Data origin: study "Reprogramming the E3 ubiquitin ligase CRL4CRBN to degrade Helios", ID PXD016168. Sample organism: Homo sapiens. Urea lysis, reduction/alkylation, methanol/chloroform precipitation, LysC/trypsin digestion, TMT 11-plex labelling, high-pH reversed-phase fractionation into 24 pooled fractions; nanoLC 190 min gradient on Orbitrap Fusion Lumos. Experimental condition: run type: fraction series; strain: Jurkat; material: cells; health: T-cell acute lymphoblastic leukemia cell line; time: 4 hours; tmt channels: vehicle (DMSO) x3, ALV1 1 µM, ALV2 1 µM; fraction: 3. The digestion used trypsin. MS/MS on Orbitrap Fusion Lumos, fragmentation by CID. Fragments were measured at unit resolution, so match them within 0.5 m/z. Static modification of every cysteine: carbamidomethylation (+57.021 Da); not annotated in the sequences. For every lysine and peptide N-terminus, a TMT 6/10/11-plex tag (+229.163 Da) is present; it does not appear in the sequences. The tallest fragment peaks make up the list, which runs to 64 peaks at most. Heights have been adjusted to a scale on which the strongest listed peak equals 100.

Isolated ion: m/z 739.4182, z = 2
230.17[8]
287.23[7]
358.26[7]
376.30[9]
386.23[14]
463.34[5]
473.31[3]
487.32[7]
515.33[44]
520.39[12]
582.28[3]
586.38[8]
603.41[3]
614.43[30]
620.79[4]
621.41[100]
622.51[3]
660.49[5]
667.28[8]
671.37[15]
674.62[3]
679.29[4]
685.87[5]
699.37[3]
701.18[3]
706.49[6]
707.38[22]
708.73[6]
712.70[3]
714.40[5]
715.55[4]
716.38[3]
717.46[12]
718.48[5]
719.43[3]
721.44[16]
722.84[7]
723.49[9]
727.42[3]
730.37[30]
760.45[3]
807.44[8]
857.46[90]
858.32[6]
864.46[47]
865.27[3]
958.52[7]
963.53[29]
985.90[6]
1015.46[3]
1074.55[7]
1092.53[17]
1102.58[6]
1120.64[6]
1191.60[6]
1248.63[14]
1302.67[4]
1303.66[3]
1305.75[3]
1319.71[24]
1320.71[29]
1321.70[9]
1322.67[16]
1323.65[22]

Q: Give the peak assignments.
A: y1 376.30; y2 463.34; y3 520.39; y4 621.41; y6 807.44; y7 864.46; y8 963.53; y9 1092.53; y10 1191.60; b1 287.23; b2 386.23; b3 515.33; b4 614.43; b5 671.37; b7 857.46; b8 958.52; b9 1015.46; b10 1102.58; y4-18 603.41; a3 487.32; a4 586.38; a6 714.40; p-18^2 730.37; y4 M+1 622.51; b7 M+1 858.32; y7 M+1 865.27

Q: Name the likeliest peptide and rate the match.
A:
1) GVEVGADTGSK (very high)